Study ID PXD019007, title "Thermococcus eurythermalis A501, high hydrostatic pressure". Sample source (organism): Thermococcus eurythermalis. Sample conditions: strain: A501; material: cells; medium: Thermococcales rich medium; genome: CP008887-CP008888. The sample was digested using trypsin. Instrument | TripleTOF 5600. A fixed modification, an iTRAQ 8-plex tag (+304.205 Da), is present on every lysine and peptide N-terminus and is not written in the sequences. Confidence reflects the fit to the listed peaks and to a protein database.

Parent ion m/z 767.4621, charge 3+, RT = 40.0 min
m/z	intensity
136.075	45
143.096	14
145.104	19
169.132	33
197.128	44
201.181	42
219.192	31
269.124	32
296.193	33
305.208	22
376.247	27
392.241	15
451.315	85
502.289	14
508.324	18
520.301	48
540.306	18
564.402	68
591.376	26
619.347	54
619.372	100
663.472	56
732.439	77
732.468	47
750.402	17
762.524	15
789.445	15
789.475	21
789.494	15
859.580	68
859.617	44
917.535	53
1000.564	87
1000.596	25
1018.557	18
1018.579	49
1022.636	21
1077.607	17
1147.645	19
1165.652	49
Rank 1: SQVLGQTFIYPVVLK
Assignment confidence: confident
Next best: none close
Elemental formula: C95[13C]14H178N24[15N]2O27 | Calculated mass: 2299.3765 Da | Explained intensity: 63% | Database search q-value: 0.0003 | Protein match: Alpha-galactosidase NEW3 domain-containing protein (TEU_03015, A0A097QSC8) | Location: 407-421 | Organism: Thermococcus eurythermalis | Neutral mass: 2299.364 Da
Fragment annotation: 136.075 imm. Y; 169.132 PV-CO internal; 197.128 PV internal; 392.241 b1; 451.315 y1; 502.289 b2-H2O; 520.301 b2; 564.402 y2; 591.376 a3; 619.372 b3; 663.472 y3; 732.468 b4; 789.475 b5; 859.580 y5; 917.535 b6; 1000.564 b7-H2O; 1018.579 b7; 1022.636 y6; 1147.645 b8-H2O; 1165.652 b8